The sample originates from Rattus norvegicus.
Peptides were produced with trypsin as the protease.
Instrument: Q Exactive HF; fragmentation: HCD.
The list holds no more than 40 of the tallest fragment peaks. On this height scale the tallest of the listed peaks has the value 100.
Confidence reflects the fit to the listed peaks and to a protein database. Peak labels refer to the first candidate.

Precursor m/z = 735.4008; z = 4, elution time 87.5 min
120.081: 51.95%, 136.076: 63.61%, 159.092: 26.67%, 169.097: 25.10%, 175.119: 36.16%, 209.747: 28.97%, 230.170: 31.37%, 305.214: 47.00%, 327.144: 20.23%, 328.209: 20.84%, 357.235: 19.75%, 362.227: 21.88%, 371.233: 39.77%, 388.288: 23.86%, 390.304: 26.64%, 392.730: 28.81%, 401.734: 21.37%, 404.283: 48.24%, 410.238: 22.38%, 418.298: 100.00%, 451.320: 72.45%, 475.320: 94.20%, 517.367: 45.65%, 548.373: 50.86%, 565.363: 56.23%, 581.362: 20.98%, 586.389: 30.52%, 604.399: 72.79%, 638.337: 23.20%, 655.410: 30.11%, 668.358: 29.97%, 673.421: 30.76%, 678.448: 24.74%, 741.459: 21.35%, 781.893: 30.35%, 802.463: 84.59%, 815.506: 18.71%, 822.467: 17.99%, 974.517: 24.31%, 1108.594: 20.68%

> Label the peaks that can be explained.
120.081 immonium F; 136.076 immonium Y; 305.214 tag ion; 362.227 b4-H2O++; 371.233 b4++; 404.283 b1; 451.320 y1; 517.367 b2; 565.363 y2; 586.389 b3-H2O; 604.399 b3; 638.337 b9++; 678.448 y3; 741.459 b4; 781.893 b12++; 815.506 y4

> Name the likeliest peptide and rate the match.
[TMTpro]-VISHYAGQDATDPFVAFHINK[TMTpro] (confidence 0.99)

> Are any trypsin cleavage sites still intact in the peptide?
The peptide contains none.

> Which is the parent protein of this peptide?
Acyl-CoA (8-3)-desaturase (Fads1, Q920R3), residues 61 to 81.